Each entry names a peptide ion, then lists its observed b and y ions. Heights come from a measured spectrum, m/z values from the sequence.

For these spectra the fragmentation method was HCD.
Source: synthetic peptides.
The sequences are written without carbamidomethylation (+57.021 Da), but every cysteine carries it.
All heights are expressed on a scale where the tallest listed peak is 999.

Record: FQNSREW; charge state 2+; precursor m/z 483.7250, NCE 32
• 205.097 (I=60) y1
• 276.134 (I=130) b2
• 490.241 (I=30) y3
• 577.273 (I=170) y4
• 633.310 (I=20) b5
• 691.316 (I=999) y5
• 762.353 (I=20) b6
• 819.374 (I=230) y6

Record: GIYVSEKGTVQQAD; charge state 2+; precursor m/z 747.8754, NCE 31
• 134.045 (I=220) y1
• 171.113 (I=220) b2
• 205.082 (I=280) y2
• 333.140 (I=240) y3
• 334.176 (I=999) b3
• 433.245 (I=210) b4
• 461.199 (I=160) y4
• 520.277 (I=70) b5
• 560.267 (I=40) y5
• 581.809 (I=60) b11++
• 645.838 (I=100) b12++
• 649.319 (I=70) b6
• 681.357 (I=70) b13++
• 834.436 (I=50) b8
• 846.432 (I=150) y8
• 935.483 (I=110) b9
• 975.474 (I=90) y9
• 1034.552 (I=170) b10
• 1062.506 (I=390) y10
• 1161.575 (I=210) y11
• 1162.610 (I=320) b11
• 1290.669 (I=50) b12
• 1324.638 (I=60) y12

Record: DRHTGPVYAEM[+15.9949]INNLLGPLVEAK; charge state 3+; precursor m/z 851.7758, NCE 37
• 147.113 (I=220) y1
• 218.150 (I=360) y2
• 272.135 (I=140) b2
• 284.135 (I=70) b5++
• 332.662 (I=110) b6++
• 347.193 (I=330) y3
• 382.196 (I=500) b7++
• 409.194 (I=120) b3
• 446.261 (I=290) y4
• 463.728 (I=559) b8++
• 499.246 (I=460) b9++
• 510.242 (I=100) b4
• 559.345 (I=40) y5
• 563.767 (I=669) b10++
• 567.263 (I=280) b5
• 637.285 (I=509) b11++
• 656.398 (I=420) y6
• 664.316 (I=40) b6
• 693.827 (I=60) b12++
• 713.419 (I=999) y7
• 750.849 (I=140) b13++
• 763.385 (I=639) b7
• 807.870 (I=200) b14++
• 826.503 (I=629) y8
• 864.412 (I=100) b15++
• 926.448 (I=470) b8
• 939.587 (I=160) y9
• 997.485 (I=280) b9
• 1053.630 (I=120) y10
• 1126.528 (I=400) b10
• 1167.673 (I=160) y11
• 1273.563 (I=110) b11
• 1280.757 (I=50) y12
• 1386.647 (I=40) b12
• 1427.793 (I=30) y13

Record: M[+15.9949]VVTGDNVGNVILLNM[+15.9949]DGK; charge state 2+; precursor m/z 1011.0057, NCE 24
• 147.113 (I=40) y1
• 204.134 (I=120) y2
• 247.111 (I=689) b2
• 319.161 (I=130) y3
• 346.180 (I=919) b3
• 447.227 (I=260) b4
• 466.197 (I=170) y4
• 580.240 (I=999) y5
• 619.276 (I=160) b6
• 693.324 (I=699) y6
• 733.319 (I=180) b7
• 787.896 (I=20) y15++
• 806.408 (I=969) y7
• 832.387 (I=509) b8
• 838.420 (I=150) y16++
• 887.954 (I=180) y17++
• 889.408 (I=40) b9
• 919.492 (I=470) y8
• 1018.560 (I=170) y9
• 1102.520 (I=310) b11
• 1132.603 (I=120) y10
• 1189.625 (I=909) y11
• 1215.604 (I=230) b12
• 1288.693 (I=200) y12
• 1328.688 (I=120) b13
• 1402.736 (I=150) y13
• 1441.772 (I=120) b14
• 1517.763 (I=100) y14
• 1555.815 (I=30) b15
• 1574.784 (I=360) y15
• 1675.832 (I=500) y16
• 1702.850 (I=30) b16
• 1774.900 (I=100) y17

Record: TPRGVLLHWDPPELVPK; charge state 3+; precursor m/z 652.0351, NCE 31
• 147.113 (I=190) y1
• 199.108 (I=20) b2
• 244.166 (I=999) y2
• 343.234 (I=30) y3
• 390.237 (I=60) y7++
• 437.767 (I=190) b8++
• 456.318 (I=20) y4
• 511.299 (I=20) b5
• 530.806 (I=60) b9++
• 588.320 (I=480) b10++
• 609.319 (I=40) y10++
• 624.383 (I=70) b6
• 636.846 (I=160) b11++
• 682.413 (I=30) y6
• 685.372 (I=10) b12++
• 737.467 (I=360) b7
• 749.894 (I=300) b13++
• 779.466 (I=370) y7
• 806.436 (I=260) b14++
• 855.970 (I=130) b15++
• 874.526 (I=130) b8
• 894.493 (I=50) y8
• 1060.605 (I=40) b9
• 1080.572 (I=40) y9
• 1175.632 (I=350) b10

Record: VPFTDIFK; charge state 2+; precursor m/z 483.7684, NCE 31
• 147.113 (I=100) y1
• 197.128 (I=50) b2
• 294.181 (I=110) y2
• 407.265 (I=60) y3
• 434.234 (I=999) y7++
• 522.292 (I=50) y4
• 623.340 (I=260) y5
• 770.408 (I=430) y6
• 867.461 (I=310) y7

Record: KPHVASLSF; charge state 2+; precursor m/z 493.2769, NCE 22
• 166.086 (I=999) y1
• 226.155 (I=390) b2
• 253.118 (I=969) y2
• 310.679 (I=20) b6++
• 363.214 (I=50) b3
• 366.202 (I=30) y3
• 367.221 (I=140) b7++
• 410.737 (I=889) b8++
• 453.234 (I=40) y4
• 462.282 (I=130) b4
• 524.271 (I=60) y5
• 533.319 (I=110) b5
• 620.352 (I=110) b6
• 623.340 (I=30) y6
• 733.436 (I=959) b7
• 760.399 (I=300) y7
• 820.468 (I=999) b8

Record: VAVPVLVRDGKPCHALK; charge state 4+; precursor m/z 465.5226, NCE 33
• 147.113 (I=210) y1
• 171.113 (I=649) b2
• 260.197 (I=80) y2
• 270.181 (I=30) b3
• 331.234 (I=70) y3
• 363.192 (I=130) y6++
• 455.750 (I=80) y8++
• 465.263 (I=120) y12+++
• 468.293 (I=60) y4
• 498.285 (I=40) y13+++
• 530.636 (I=999) y14+++
• 591.314 (I=20) y10++
• 628.324 (I=40) y5
• 640.848 (I=150) y11++
• 697.390 (I=879) y12++
• 725.376 (I=300) y6
• 746.924 (I=549) y13++
• 795.451 (I=500) y14++
• 910.493 (I=30) y8
• 1025.520 (I=20) y9

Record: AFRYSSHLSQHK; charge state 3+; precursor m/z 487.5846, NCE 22
• 147.113 (I=270) y1
• 284.172 (I=60) y2
• 306.677 (I=70) y5++
• 375.214 (I=170) b3
• 425.204 (I=999) b7++
• 481.746 (I=719) b8++
• 499.262 (I=619) y4
• 525.262 (I=110) b9++
• 543.770 (I=30) y9++
• 589.291 (I=130) b10++
• 612.346 (I=500) y5
• 621.821 (I=40) y10++
• 625.309 (I=40) b5
• 657.821 (I=669) b11++
• 695.355 (I=20) y11++
• 712.341 (I=160) b6
• 749.405 (I=30) y6
• 849.400 (I=120) b7
• 962.484 (I=20) b8
• 1177.575 (I=40) b10